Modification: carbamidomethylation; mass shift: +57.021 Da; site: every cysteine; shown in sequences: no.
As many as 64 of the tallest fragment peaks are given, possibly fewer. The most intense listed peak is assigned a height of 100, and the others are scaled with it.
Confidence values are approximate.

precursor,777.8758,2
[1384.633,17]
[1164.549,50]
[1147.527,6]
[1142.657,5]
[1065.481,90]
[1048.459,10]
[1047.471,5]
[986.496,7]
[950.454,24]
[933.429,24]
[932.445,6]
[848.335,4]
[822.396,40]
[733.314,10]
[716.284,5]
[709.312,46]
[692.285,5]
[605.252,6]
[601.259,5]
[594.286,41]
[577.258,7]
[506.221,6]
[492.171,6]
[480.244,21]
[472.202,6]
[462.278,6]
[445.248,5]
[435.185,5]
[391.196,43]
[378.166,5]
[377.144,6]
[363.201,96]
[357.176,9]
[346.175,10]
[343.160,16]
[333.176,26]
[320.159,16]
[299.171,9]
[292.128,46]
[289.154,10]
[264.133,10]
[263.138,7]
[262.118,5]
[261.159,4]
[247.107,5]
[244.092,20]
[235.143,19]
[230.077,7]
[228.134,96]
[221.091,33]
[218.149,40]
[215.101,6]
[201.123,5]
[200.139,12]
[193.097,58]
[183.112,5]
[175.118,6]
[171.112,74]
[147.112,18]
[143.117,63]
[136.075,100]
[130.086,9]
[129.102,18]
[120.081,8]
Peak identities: 147.11 is y1, 218.15 is y2, 333.18 is y3, 480.24 is y4, 594.29 is y5, 709.31 is y6, 822.40 is y7, 950.45 is y8, 1065.48 is y9, 1164.55 is y10, 1384.63 is y12, 171.11 is b2, 228.13 is b3, 391.20 is b4, 129.10 is y1-H2O, 130.09 is y1-NH3, 201.12 is y2-NH3, 577.26 is y5-NH3, 692.29 is y6-NH3, 932.45 is y8-H2O, 933.43 is y8-NH3, 1047.47 is y9-H2O, 1048.46 is y9-NH3, 1147.53 is y10-NH3, 143.12 is a2, 200.14 is a3, 363.20 is a4, 193.10 is internal-GY-CO, 215.10 is internal-VD, 221.09 is internal-GY, 230.08 is internal-DN, 235.14 is internal-YV-CO, 244.09 is internal-DQ, 262.12 is internal-NF, 263.14 is internal-YV, 292.13 is internal-AGY, 320.16 is internal-GYV, 343.16 is internal-VDQ, 357.18 is internal-DQL, 377.14 is internal-DNF, 378.17 is internal-YVD, 435.19 is internal-GYVD, 472.20 is internal-DQLD, 492.17 is internal-DNFD, 506.22 is internal-YVDQ, 120.08 is Imm-F, 136.08 is Imm-Y
Putative IDs:
#1 VAGYVDQLDNFDAK [0.99]
Modifications: none | Error: +0.6 ppm | Share of listed intensity explained: 92% | Taxon: Phaeodactylum tricornutum | Stretches of unproven order: V1-A2

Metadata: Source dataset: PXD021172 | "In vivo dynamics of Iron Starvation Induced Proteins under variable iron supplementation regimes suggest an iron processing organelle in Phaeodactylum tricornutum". The sample comes from Phaeodactylum tricornutum. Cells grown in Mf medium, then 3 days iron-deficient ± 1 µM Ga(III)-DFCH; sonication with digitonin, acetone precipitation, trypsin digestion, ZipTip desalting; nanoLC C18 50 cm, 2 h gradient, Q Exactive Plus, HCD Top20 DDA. Experimental condition: material: cells. The digest was prepared with trypsin. The peptides were measured on Q Exactive Plus.